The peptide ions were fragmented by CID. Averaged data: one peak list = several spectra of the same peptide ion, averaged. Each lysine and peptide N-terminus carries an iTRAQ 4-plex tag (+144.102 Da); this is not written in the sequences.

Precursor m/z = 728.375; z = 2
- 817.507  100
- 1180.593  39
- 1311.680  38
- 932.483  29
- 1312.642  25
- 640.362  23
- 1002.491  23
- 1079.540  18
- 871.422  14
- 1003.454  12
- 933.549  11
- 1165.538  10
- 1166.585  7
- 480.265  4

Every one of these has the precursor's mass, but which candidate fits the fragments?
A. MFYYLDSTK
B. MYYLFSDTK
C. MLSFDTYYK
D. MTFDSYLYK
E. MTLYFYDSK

Choice D, MTFDSYLYK. Matched ions (b and y): 2 for A, 2 for B, 3 for C, 5 for D and 3 for E.

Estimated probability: 0.99
Assigned peaks: 932.483 is y6+, 1002.491 is b7+, 1079.540 is y7+, 1165.538 is b8+, 1180.593 is y8+